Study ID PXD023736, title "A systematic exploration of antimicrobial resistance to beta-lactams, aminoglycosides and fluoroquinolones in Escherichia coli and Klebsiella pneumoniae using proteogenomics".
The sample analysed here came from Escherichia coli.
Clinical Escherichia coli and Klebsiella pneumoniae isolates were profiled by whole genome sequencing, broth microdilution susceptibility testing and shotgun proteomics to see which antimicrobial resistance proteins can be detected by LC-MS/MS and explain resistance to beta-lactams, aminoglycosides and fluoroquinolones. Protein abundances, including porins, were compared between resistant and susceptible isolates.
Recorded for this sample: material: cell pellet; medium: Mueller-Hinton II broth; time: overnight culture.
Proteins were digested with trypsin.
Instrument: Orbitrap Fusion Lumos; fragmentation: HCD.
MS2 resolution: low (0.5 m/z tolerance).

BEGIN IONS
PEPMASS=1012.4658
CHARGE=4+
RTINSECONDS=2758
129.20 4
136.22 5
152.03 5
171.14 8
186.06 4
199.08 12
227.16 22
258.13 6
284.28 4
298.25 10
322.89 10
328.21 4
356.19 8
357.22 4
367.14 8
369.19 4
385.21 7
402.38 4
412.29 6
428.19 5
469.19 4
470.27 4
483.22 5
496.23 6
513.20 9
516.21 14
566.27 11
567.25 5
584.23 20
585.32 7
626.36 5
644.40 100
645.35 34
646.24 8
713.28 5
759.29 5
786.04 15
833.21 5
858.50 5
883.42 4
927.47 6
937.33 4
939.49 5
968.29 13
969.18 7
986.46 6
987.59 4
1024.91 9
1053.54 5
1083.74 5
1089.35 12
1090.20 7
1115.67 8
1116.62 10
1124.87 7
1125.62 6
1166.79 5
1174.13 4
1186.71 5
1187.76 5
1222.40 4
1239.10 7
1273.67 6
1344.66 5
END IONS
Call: TPEGQAPEEIIMDQ[Deamidated]HEEIEAVEPEASAEQVDPRDEK 40%; or TPEGQAPEEIIMDQHEEIEAVEPEASAEQVDPRDEK at M+1 40%; or something unlisted 20%
Deamidation and a 13C precursor both add about 1 Da.
Precursor neutral mass: 4045.834 Da
Peak labels, assuming the first: y5+ (644.40); y5++ (322.89); y6+ (759.29); y7+ (858.50); y8+ (986.46); y9+ (1115.67); y10+ (1186.71); y11+ (1273.67); y12+ (1344.66); y14++ (786.04); b2+ (199.08); b3+ (328.21); b4+ (385.21); b5+ (513.20); b6+ (584.23); b9+ (939.49); b17++ (968.29); b18++ (1024.91); b19++ (1089.35); b22++ (1239.10); y1-H2O+ (129.20); y2-H2O+ (258.13); y5-H2O+ (626.36); b4-H2O+ (367.14); b5-NH3+ (496.23); b6-H2O+ (566.27); a2+ (171.14); b6+ 13C (585.32); y5+ 13C (645.35); y8+ 13C (987.59)